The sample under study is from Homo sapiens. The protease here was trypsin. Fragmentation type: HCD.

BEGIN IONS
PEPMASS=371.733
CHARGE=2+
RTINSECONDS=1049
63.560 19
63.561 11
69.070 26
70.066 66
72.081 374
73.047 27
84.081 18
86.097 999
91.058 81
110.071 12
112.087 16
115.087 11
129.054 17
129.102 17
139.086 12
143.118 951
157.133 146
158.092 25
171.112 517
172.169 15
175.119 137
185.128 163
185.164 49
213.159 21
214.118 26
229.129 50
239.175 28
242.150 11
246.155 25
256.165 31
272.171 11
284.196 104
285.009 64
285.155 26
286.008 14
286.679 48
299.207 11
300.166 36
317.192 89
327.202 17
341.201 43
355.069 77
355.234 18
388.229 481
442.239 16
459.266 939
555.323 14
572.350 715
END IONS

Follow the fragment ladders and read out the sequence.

The precursor m/z of 371.733 at charge 2+ translates to a neutral mass of 741.451 Da.

y series (read from the C-terminus; start 19.018, water plus a proton):
y1 175.119: +156.101 = R
y2 246.155: +71.036 = A
y3 317.192: +71.037 = A
y4 388.229: +71.037 = A
y5 459.266: +71.037 = A
y6 572.350: +113.084 = L/I
Subtract the last y ion from the whole peptide (MH+): 170.11 = possibly A + V, or G + L/I

Beginning at a proton (1.007), read the b ions from the N-terminus:
b2 171.112: +170.105 = possibly A + V, or G + L/I
b3 284.196: +113.084 = L/I
b4 355.234: +71.038 = A

Reading, N- to C-terminus: [170.105]LAAAAR (unresolved stretches are given as masses). I and L are not distinguished.

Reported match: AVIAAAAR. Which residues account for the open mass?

Gap 170.105 -> AV (170.106)
Total: 741.450 Da calculated, 741.451 Da from the precursor.

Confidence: high
Marked peaks:
72.081	Imm-V
86.097	Imm-L/I
112.087	Imm-R-17
143.118	a2
157.133	int IA-28
158.092	y1-17
171.112	b2
175.119	y1
185.128	int IA
185.164	int VI-28
213.159	int VI
214.118	int AAA
229.129	y2-17
246.155	y2
256.165	int IAA
284.196	b3
285.155	int AAAA
286.679	y6^2
300.166	y3-17
317.192	y3
327.202	int IAAA
355.234	b4
388.229	y4
442.239	y5-17
459.266	y5
555.323	y6-17
572.350	y6